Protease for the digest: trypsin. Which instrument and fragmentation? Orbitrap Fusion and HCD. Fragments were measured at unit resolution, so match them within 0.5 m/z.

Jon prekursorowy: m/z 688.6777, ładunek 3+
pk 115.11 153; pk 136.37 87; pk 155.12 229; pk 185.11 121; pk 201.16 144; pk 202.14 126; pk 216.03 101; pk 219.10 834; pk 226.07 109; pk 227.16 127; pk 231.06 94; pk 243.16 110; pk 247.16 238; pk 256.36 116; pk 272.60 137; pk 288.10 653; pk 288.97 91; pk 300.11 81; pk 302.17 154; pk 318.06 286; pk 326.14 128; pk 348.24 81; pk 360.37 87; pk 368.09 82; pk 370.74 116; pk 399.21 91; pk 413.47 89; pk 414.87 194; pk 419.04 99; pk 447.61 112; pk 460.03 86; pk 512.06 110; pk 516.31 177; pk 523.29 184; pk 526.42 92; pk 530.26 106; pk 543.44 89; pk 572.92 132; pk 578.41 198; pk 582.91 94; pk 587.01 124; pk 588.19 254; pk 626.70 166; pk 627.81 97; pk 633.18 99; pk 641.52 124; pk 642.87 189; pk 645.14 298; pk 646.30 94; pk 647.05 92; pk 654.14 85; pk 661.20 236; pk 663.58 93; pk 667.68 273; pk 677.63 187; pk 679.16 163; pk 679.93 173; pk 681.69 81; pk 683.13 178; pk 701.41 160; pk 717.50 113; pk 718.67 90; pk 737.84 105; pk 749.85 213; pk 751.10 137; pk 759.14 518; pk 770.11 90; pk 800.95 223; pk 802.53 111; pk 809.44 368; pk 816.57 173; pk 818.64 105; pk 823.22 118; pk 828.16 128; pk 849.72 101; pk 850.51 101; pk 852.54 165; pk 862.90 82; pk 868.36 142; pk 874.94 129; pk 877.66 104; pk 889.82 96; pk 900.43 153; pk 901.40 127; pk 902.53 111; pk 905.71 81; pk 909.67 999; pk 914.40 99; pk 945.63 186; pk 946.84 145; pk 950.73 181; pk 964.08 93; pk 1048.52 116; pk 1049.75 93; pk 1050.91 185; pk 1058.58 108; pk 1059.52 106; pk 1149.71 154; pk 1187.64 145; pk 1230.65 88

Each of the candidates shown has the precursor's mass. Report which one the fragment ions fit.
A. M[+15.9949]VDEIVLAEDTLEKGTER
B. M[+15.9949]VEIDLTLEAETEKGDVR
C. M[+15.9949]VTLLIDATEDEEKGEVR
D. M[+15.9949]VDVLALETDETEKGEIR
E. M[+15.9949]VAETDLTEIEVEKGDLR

M[+15.9949]VAETDLTEIEVEKGDLR, candidate E. Totals of matched b and y ions: 7 for A, 7 for B, 10 for C, 8 for D and 22 for E.

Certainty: 99%
Identified fragments:
- a2, 219.10
- b2, 247.16
- y2, 288.10
- b3-H2O, 300.11
- b3, 318.06
- b5-H2O or y9++, 530.26
- y5, 588.19
- y11++ or b6-H2O, 645.14
- y12++, 701.41
- y6, 717.50
- y13++, 759.14
- y14++, 809.44
- y7, 816.57
- y16++, 909.67
- y8 or b17++, 945.63
- y9, 1058.58
- y10, 1187.64